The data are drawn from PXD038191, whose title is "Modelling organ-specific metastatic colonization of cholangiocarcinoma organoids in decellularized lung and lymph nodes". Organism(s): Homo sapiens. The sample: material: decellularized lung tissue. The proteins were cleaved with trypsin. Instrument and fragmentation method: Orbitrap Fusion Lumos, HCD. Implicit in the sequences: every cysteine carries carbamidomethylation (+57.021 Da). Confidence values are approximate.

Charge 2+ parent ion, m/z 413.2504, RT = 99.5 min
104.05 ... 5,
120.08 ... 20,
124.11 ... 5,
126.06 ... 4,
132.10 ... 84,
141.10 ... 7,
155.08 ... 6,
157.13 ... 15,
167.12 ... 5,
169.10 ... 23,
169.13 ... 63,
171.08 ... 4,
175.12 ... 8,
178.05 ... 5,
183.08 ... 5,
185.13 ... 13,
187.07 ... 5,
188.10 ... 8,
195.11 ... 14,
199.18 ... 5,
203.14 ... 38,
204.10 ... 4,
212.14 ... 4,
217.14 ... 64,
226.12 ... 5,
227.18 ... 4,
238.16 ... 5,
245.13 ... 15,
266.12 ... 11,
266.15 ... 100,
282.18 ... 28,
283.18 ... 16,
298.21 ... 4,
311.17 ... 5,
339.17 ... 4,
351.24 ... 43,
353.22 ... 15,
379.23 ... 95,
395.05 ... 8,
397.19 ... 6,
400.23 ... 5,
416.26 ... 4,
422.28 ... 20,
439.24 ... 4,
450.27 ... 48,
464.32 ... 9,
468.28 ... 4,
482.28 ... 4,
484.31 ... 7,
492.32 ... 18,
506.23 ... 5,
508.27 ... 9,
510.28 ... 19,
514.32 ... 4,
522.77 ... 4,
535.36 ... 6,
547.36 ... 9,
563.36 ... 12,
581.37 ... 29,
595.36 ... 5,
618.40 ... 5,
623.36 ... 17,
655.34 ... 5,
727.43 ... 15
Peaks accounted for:
132.10  y1+
203.14  y2+
484.31  y5+
581.37  y6+
245.13  b2+
439.24  b4+
510.28  b5+
623.36  b6+
185.13  y2-H2O+
298.21  y3-H2O+
217.14  a2+
482.28  a5+
595.36  a6+
266.15  int. PPA
282.18  int. PAL
353.22  int. PALA
379.23  int. PPAL
397.19  int. MPPA
450.27  int. PPALA
104.05  imm M
Possible identities:
1. IMPPALAL 0.99
Matched intensity: 57%
Backbone bonds with an ion: 6 of 7
Stretches of unproven order: I1-M2